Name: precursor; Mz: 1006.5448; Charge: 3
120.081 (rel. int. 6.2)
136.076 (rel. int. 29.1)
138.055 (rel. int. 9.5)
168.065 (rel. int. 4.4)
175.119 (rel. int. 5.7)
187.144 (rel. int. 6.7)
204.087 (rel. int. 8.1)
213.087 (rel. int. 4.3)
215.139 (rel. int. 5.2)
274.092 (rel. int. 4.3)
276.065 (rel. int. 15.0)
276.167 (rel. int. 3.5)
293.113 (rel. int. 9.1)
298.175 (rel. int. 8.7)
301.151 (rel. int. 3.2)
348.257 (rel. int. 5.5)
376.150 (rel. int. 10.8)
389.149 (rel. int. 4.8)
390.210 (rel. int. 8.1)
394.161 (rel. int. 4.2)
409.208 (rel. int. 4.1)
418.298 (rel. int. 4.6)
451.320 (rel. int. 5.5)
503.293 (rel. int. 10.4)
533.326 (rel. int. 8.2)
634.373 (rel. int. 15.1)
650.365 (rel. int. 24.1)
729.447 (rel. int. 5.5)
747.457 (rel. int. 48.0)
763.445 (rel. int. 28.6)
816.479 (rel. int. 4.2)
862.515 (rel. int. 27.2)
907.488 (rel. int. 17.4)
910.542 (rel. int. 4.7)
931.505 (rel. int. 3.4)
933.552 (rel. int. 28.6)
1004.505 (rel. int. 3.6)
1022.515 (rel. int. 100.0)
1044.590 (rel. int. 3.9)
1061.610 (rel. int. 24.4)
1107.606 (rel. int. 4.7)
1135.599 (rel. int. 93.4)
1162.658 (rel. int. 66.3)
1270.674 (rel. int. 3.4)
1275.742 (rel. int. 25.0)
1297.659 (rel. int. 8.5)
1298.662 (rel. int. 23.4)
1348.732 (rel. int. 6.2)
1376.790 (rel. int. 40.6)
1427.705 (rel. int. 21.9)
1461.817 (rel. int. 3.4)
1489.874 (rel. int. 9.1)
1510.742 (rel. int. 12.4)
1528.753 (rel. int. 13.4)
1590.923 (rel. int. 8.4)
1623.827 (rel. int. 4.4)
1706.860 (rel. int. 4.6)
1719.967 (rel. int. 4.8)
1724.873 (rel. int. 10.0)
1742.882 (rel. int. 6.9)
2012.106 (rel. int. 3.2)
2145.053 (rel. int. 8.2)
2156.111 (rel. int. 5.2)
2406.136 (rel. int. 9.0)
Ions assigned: 1022.515 b6, 1135.599 b7, 1162.658 y10, 747.457 b4, 1376.790 y12, 136.076 Imm-Y, 763.445 y6, 933.552 y8, 862.515 y7, 1275.742 y11, 1061.610 y9, 650.365 y5, 1298.662 b8, 1427.705 b9, 907.488 b5, 634.373 b3, 276.065 int C(cam)D, 1528.753 b10, 1510.742 b10-H2O, 376.150 int YET-H2O, 503.293 y4, 1724.873 b12-H2O, 1489.874 y13, 293.113 int YE, 1590.923 y14, 533.326 b2, 390.210 y3, 1742.882 b12, 187.144 int TL-CO, 120.081 Imm-F, 175.119 y1, 729.447 b4-H2O, 215.139 int TL, 2156.111 b16, 389.149 int LC(cam)D, 1719.967 y15, 1107.606 a7, 418.298 b1, 1623.827 b11-H2O, 394.161 int YET, 1044.590 y9-NH3, 1004.505 b6-H2O, 276.167 y2, 1270.674 a8, 301.151 int TQA
Peptide call: (tmtpro)-LDTLC(cam)DLYETLTITQAVIFLNTR
Match confidence: 0.60
Could also be: (tmtpro)-LDTLC(cam)DLYETLTITQAVIFINTR (0.35)

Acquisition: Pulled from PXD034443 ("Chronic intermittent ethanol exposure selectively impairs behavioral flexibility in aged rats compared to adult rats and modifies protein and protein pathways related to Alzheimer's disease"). Origin (species): Rattus norvegicus. Sample details: material: hippocampus; time: aged (70 weeks old at start); tmt mix: ethanol gavage and water gavage rats; fraction: 24. Proteins were subjected to digestion with trypsin. Spectra were acquired on Q Exactive HF.